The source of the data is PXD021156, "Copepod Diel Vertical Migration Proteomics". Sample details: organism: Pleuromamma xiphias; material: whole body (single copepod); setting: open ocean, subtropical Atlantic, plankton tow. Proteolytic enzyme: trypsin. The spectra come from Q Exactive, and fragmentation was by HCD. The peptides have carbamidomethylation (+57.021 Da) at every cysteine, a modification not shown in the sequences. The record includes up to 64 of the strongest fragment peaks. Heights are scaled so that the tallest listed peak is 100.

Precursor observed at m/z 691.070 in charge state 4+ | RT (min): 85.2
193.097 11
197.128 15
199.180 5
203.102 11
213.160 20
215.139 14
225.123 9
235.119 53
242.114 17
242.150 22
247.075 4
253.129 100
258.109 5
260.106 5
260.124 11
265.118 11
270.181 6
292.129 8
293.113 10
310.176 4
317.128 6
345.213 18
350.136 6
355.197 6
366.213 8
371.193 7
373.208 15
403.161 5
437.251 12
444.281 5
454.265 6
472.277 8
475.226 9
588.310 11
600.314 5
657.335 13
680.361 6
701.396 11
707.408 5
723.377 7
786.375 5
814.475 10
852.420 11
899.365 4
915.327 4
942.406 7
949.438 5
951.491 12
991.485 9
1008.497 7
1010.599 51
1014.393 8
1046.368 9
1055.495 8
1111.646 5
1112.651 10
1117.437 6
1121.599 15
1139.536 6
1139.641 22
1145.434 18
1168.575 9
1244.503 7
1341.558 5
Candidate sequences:
- TTGLVCDSGDGVSHMVPVYEGYALPH, 90%
Modified residues: only the fixed ones
Molecular formula: C120H181N31O40S2
Calculated monoisotopic mass: 2760.2524 Da
Backbone bonds with an ion: 11 of 25
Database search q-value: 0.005
Neutral mass: 2760.251 Da
Peptide ends: one end was not made by the enzyme
Identified fragments: {"203.102": "b_2", "235.119": "y_2-H2O", "242.114": "b_3-H2O", "253.129": "y_2", "260.124": "b_3", "270.181": "int GLV", "292.129": "int GYA", "345.213": "a_4", "350.136": "int YEG", "355.197": "b_4-H2O", "366.213": "y_3", "373.208": "b_4", "437.251": "y_4", "444.281": "a_5", "454.265": "b_5-H2O", "472.277": "b_5", "475.226": "y_8++", "600.314": "y_5", "657.335": "y_6", "786.375": "y_7", "949.438": "y_8"}